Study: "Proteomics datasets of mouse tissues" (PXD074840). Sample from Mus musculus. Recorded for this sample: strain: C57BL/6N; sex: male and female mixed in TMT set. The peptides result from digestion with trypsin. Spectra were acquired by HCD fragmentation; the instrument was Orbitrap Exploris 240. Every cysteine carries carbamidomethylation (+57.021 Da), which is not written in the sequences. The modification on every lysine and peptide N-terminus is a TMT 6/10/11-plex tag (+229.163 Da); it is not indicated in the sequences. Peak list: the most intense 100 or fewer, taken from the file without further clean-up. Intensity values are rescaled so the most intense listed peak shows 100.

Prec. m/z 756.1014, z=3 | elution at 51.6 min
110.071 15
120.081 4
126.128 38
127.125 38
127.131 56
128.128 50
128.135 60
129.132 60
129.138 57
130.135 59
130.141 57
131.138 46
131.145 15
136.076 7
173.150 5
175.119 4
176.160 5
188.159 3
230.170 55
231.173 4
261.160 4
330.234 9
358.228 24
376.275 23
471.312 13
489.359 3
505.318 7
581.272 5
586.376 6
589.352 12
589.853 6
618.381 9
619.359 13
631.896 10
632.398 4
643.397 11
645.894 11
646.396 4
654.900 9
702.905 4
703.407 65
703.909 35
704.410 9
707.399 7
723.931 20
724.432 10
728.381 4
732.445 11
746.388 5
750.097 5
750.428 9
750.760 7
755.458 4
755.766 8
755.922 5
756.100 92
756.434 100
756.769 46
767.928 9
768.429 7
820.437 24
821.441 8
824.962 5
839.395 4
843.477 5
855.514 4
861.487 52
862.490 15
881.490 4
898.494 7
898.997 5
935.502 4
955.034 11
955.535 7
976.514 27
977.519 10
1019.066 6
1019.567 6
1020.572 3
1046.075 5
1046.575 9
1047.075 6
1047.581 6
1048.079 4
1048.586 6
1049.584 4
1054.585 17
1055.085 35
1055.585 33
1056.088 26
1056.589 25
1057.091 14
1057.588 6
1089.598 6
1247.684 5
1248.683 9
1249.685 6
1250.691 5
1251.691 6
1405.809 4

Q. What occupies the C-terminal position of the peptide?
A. Lysine [K].

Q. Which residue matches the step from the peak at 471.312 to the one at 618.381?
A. They sit 147.069 apart, and that matches phenylalanine (F) (residue mass 147.068).

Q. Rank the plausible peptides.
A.
1. QLFSDKLN[Deamidated]EINEK 0.99

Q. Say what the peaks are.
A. y1+ at 376.28, y2+ at 505.32, y3+ at 619.36, y4+ at 732.45, y5+ at 861.49, y6+ at 976.51, y7+ at 1089.60, y8++ at 723.93, y10++ at 824.96, y11++ at 898.49, y12++ at 955.03, b1+ at 358.23, b2+ at 471.31, b3+ at 618.38, b5+ at 820.44, b6++ at 589.35, b7++ at 645.89, b8+ at 1405.81, b8++ at 703.41, b9++ at 767.93, b11++ at 881.49, y5-H2O+ at 843.48, a1+ at 330.23, prec-H2O+++ at 750.10, prec-NH3+++ at 750.43, prec+++ at 756.10, internal LF at 261.16, internal DKL at 586.38, imm F at 120.08, tag ion at 230.17, reporter at 126.13, reporter at 127.13, reporter at 127.13, reporter at 128.13, reporter at 128.14, reporter at 129.13, reporter at 129.14, reporter at 130.14, reporter at 130.14, reporter at 131.14, reporter at 131.15, tag ion isotope at 231.17, b6++ isotope at 589.85, b7++ isotope at 646.40, b8++ isotope at 703.91, b8++ 2nd isotope at 704.41, y8++ isotope at 724.43, prec-NH3+++ isotope at 750.76, prec+++ isotope at 756.43, prec+++ 2nd isotope at 756.77, b9++ isotope at 768.43, b5+ isotope at 821.44, y5+ isotope at 862.49, y11++ isotope at 899.00, y12++ isotope at 955.54, y6+ isotope at 977.52

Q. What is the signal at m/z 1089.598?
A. That's y7+ at m/z 1089.598, in other words the last 7 residues (LNEINEK), charge 1+.

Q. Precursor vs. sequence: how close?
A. Expected m/z 756.1014; deviation -0.1 ppm.